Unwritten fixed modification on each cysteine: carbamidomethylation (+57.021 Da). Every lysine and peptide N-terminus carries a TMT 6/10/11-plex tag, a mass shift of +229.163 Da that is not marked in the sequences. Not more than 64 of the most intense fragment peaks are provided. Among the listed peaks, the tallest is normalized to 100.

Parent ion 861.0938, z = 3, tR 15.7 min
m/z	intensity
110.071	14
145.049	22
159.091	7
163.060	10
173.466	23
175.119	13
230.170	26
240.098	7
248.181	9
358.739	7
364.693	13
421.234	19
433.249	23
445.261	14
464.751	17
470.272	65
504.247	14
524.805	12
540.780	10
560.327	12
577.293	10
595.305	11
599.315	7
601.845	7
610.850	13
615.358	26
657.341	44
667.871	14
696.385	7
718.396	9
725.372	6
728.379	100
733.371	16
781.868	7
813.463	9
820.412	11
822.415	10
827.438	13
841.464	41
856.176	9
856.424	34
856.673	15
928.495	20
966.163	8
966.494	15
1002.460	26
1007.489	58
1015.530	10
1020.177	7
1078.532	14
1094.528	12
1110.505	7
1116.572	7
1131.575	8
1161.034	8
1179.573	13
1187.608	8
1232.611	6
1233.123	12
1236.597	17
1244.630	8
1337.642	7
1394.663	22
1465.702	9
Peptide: GASPDAISSTAGTGTAPSSHEPPTR
Assignment confidence: very strong, 99%
Close rivals: none found
Formula: C104[13C]4H174N31[15N]O41
Mass error: -0.9 ppm
Backbone bonds with an ion: 16 of 24
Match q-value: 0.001
Protein: Modin (CTHT_0021150, G0S8B5)
Stretches of unproven order: G1-S3, P4-D5, P17-H20, P22-T24
What each peak is: y1 at 175.12, y4 at 470.27, y5 at 599.32, y9 at 1007.49, y9^2 at 504.25, y10 at 1078.53, y11 at 1179.57, y12 at 1236.60, y13 at 1337.64, y14 at 1394.66, y15 at 1465.70, b3 at 445.26, b5 at 657.34, b6 at 728.38, b7 at 841.46, b8 at 928.50, b9 at 1015.53, b10 at 1116.57, b11 at 1187.61, b12 at 1244.63, a7 at 813.46, immonium H at 110.07, whole tag at 230.17

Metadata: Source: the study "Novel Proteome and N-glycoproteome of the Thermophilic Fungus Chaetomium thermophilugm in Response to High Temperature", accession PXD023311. The sample was prepared from Thermochaetoides thermophila. Sample details: strain: CGMCC 3.17990; material: mycelium; medium: CCM medium; time: 3 days growth; temperature: 30, 50 and 55 °C mixed in one TMT set; fraction: 4. Proteolysis: trypsin. Fragmentation: HCD; instrument: Q Exactive Plus.